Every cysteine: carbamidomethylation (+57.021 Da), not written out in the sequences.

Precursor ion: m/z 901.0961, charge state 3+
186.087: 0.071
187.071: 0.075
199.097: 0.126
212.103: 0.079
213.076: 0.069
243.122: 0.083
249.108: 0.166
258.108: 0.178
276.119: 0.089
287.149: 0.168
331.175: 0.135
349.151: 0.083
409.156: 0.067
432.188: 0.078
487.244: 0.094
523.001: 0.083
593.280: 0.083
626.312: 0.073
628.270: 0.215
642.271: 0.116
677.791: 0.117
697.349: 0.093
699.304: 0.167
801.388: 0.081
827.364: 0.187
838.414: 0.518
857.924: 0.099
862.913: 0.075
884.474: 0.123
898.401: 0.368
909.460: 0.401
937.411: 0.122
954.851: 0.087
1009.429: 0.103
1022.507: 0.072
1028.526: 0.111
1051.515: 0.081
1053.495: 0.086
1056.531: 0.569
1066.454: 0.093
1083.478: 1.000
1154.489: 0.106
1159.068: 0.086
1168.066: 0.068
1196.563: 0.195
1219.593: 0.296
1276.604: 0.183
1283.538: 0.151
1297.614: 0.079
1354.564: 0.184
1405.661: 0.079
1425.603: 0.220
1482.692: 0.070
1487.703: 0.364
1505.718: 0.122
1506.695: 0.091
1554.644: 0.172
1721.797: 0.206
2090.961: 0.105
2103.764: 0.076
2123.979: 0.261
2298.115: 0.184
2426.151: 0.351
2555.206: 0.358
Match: YYRQQVAFYGQTLGQAQAHSQEQ
Reliability: 0.99
Alternative assignments: nothing close
Molecular formula: C119H173N35O38
Calculated mass: 2700.2681 Da
Mass error: -0.6 ppm
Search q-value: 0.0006
Protein match: Far upstream element-binding protein 3 (FUBP3, Q96I24)
Location: 550-572
Residues whose order the peaks leave open: Y1-Q4, Q5-V6, G14-Q15, H19-S20
Fragment assignments:
186.087: 0.071 "int GQ"
187.071: 0.075 "?"
199.097: 0.126 "?"
212.103: 0.079 "?"
213.076: 0.069 "?"
243.122: 0.083 "?"
249.108: 0.166 "?"
258.108: 0.178 "y2-H2O"
276.119: 0.089 "y2"
287.149: 0.168 "?"
331.175: 0.135 "?"
349.151: 0.083 "int YGQ"
409.156: 0.067 "?"
432.188: 0.078 "?"
487.244: 0.094 "?"
523.001: 0.083 "?"
593.280: 0.083 "b4-H2O"
626.312: 0.073 "?"
628.270: 0.215 "y5"
642.271: 0.116 "?"
677.791: 0.117 "?"
697.349: 0.093 "?"
699.304: 0.167 "y6"
801.388: 0.081 "b13-NH3++"
827.364: 0.187 "y7"
838.414: 0.518 "b6"
857.924: 0.099 "?"
862.913: 0.075 "?"
884.474: 0.123 "?"
898.401: 0.368 "y8"
909.460: 0.401 "b7"
937.411: 0.122 "?"
954.851: 0.087 "?"
1009.429: 0.103 "y9-NH3"
1022.507: 0.072 "?"
1028.526: 0.111 "a8"
1051.515: 0.081 "?"
1053.495: 0.086 "?"
1056.531: 0.569 "b8"
1066.454: 0.093 "y10-NH3"
1083.478: 1.000 "y10"
1154.489: 0.106 "?"
1159.068: 0.086 "?"
1168.066: 0.068 "?"
1196.563: 0.195 "y11"
1219.593: 0.296 "b9"
1276.604: 0.183 "b10"
1283.538: 0.151 "?"
1297.614: 0.079 "y12"
1354.564: 0.184 "?"
1405.661: 0.079 "?"
1425.603: 0.220 "?"
1482.692: 0.070 "y14"
1487.703: 0.364 "b12-H2O"
1505.718: 0.122 "b12"
1506.695: 0.091 "?"
1554.644: 0.172 "?"
1721.797: 0.206 "?"
2090.961: 0.105 "y19"
2103.764: 0.076 "?"
2123.979: 0.261 "?"
2298.115: 0.184 "b20"
2426.151: 0.351 "b21"
2555.206: 0.358 "b22"

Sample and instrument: The analysed material came from Homo sapiens. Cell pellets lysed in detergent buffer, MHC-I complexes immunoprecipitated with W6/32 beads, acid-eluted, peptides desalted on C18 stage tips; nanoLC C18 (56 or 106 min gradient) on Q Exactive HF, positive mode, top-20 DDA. Experimental condition: strain: Fibro-iPSC; material: cells; treatment: untreated; extract: MHC class I immunoprecipitation (W6/32). Note that the peptides were measured with no protease digestion. Spectra from Q Exactive HF.